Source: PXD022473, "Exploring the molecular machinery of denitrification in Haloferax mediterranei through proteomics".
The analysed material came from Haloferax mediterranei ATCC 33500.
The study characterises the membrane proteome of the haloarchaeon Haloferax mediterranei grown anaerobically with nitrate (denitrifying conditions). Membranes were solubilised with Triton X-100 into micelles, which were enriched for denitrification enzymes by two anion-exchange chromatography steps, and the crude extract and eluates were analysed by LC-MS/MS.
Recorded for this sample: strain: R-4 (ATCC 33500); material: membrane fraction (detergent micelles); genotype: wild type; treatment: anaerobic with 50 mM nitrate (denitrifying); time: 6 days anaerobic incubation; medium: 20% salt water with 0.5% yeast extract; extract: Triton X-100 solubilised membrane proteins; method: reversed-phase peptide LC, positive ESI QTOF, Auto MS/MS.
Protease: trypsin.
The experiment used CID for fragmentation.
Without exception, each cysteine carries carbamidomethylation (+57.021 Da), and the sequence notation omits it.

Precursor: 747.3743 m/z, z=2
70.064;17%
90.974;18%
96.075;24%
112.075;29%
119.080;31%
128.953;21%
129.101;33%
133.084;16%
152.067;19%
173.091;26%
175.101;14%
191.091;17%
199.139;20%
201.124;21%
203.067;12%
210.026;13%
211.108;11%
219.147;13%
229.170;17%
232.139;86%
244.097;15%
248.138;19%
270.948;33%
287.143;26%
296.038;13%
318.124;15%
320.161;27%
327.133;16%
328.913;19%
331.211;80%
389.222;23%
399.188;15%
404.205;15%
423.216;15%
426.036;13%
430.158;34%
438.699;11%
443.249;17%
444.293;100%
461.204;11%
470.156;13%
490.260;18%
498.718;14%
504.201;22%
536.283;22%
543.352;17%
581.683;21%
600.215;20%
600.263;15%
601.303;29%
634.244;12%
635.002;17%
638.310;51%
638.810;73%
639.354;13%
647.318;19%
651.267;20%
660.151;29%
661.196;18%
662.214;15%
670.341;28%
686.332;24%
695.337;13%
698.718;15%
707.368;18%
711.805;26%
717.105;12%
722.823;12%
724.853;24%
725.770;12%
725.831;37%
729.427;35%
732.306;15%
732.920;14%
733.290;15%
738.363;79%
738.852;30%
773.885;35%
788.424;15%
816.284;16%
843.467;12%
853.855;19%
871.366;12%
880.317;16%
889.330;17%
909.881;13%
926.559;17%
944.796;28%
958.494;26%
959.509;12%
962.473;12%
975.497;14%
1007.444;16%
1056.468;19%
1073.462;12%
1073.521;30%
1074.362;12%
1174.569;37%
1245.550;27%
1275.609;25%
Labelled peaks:
- 232.139: y2
- 331.211: y3
- 444.293: y4
- 543.352: y5
- 729.427: y7
- 843.467: y8
- 958.494: y9
- 1073.521: y10
- 1174.569: y11
- 1275.609: y12
- 638.310: y12++
- 320.161: b3
- 651.267: b6
- 880.317: b8
- 1245.550: b12-NH3
- 738.363: parent-H2O++
- 738.852: parent-NH3++
- 638.810: y12++ isotope
Candidate sequences: {"FATTDDNDAVIVGR": "probable, 90%"}
Modifications: none | Chemical formula: C63H100N18O24 | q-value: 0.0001 | Source protein: Transcriptional regulator (HFX_2452, I3R7C7) | Taxon: Haloferax mediterranei | Residues whose order the peaks leave open: F1-A2, G13-R14